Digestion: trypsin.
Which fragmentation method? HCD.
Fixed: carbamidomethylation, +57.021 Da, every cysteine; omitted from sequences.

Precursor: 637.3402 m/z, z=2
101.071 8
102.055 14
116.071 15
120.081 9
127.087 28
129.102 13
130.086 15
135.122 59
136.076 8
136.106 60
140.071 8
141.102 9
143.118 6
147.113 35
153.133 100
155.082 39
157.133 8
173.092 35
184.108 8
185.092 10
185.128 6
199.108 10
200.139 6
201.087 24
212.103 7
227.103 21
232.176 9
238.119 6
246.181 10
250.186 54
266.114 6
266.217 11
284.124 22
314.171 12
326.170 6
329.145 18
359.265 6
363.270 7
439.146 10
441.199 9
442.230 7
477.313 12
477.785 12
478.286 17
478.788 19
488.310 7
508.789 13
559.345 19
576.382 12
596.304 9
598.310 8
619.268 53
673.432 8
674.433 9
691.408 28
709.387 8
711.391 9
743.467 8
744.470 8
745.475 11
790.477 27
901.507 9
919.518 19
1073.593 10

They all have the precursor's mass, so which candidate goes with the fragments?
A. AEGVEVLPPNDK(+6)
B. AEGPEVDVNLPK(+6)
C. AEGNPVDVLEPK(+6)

Answer: B, AEGPEVDVNLPK(+6).

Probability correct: 99%
Marked peaks: y_1 at 153.133, y_1-NH3 at 136.106, y_1-H2O at 135.122, y_2 at 250.186, a_2 at 173.092, y_6 at 691.408, y_7 at 790.477, b_2 at 201.087, internal-EGP at 284.124, y_8 at 919.518, internal-DVN at 329.145, Imm-E at 102.055, y_9(2+) at 508.789, internal-VDV at 314.171, y_5 at 576.382, y_4 at 477.313, y_10 at 1073.593, y_8-H2O at 901.507, internal-PEVD at 441.199, y_2-H2O at 232.176, internal-DVNL at 442.230, y_3 at 363.270, internal-EGP-H2O at 266.114, internal-PEV at 326.170